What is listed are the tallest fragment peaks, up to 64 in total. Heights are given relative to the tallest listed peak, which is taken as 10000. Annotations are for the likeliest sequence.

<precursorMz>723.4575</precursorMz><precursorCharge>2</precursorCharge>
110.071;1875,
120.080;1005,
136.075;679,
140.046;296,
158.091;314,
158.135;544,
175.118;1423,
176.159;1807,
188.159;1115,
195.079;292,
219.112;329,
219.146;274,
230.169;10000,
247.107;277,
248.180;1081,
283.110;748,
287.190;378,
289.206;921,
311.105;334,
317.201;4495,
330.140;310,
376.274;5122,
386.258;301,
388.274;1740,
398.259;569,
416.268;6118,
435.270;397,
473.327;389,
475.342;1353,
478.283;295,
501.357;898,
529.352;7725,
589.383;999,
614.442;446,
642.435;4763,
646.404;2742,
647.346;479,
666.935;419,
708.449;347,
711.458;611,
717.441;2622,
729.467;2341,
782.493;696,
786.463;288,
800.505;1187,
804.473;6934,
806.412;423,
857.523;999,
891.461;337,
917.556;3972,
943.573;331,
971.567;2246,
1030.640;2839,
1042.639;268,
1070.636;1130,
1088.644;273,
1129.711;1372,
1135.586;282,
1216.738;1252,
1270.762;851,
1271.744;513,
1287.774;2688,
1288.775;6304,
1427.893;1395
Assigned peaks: 376.274 is y1, 475.342 is y2, 589.383 is y3, 646.404 is y4, 717.441 is y5, 804.473 is y6, 917.556 is y7, 1030.640 is y8, 1129.711 is y9, 317.201 is b1, 416.268 is b2, 529.352 is b3, 642.435 is b4, 729.467 is b5, 800.505 is b6, 857.523 is b7, 971.567 is b8, 1070.636 is b9, 786.463 is y6-H2O, 398.259 is b2-H2O, 711.458 is b5-H2O, 782.493 is b6-H2O, 289.206 is a1, 388.274 is a2, 501.357 is a3, 614.442 is a4, 943.573 is a8, 1042.639 is a9, 330.140 is internal SAGN, 230.169 is tag ion
Top hit: (+229.16)-SVLISAGNVK(+229.16) - near certain
Theoretical neutral mass: 1444.9019 Da; Explained intensity: 72%; Bonds covered: 9 of 9; Protein: Dynein heavy chain, cytoplasmic (NEMVEDRAFT_v1g241316, A7RXA1); Residues: 2097-2106; Species: Nematostella vectensis; Residues whose order the peaks leave open: none

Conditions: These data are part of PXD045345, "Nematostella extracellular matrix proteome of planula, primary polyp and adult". Sampled organism(s): Nematostella vectensis. Sample details: material: decellularized mesoglea (extracellular matrix). Cleavage enzyme: trypsin. Acquired on Q Exactive.